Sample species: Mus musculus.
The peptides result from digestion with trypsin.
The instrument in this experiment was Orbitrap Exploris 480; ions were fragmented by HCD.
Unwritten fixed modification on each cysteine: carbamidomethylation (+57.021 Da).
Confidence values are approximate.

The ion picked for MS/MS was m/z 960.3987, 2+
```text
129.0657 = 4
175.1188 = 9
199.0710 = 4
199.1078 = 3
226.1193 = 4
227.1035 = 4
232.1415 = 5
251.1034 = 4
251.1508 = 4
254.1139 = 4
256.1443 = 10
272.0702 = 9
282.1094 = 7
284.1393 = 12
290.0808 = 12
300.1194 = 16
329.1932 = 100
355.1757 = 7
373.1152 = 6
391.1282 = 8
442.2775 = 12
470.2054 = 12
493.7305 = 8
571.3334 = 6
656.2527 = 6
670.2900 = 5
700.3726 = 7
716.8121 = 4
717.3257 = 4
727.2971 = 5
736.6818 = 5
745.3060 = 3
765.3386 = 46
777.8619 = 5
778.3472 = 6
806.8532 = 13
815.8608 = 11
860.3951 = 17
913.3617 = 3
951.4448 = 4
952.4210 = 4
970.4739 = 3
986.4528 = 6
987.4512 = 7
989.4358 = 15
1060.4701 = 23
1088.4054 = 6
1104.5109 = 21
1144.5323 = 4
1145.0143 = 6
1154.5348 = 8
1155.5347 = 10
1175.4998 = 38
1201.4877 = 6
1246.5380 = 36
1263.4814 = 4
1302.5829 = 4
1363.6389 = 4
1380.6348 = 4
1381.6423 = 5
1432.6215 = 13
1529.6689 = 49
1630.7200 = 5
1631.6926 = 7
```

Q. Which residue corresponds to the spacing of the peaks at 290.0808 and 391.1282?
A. The spacing of 101.0474 matches threonine (T), whose residue mass is 101.0477.

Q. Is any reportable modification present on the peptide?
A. No.

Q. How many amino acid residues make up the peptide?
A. Length: 16 residues.

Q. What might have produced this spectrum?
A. {"ECTPWADAECEEIPGR": "almost certain"}

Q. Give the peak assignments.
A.
y1: 175.1188
internal TP: 199.1078
y2: 232.1415
internal PW-CO: 256.1443
b2-H2O: 272.0702
internal PW: 284.1393
b2: 290.0808
y3: 329.1932
internal PWA: 355.1757
b3-H2O: 373.1152
b3: 391.1282
y4: 442.2775
internal PWAD: 470.2054
b5-H2O: 656.2527
y12^2: 716.8121
y13^2: 765.3386
y14-H2O^2: 806.8532
y14^2: 815.8608
y7: 860.3951
y8: 989.4358
y9: 1060.4701
y10: 1175.4998
y11: 1246.5380
y12: 1432.6215
y13: 1529.6689
y14: 1630.7200

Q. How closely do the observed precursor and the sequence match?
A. The theoretical value, m/z 960.3986, yields a relative error of +0.1 ppm.

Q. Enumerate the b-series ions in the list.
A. b2 and b3.

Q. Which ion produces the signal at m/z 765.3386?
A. Peak m/z 765.3386 -> y13^2: the last 13 residues (PWADAECEEIPGR), charge 2+.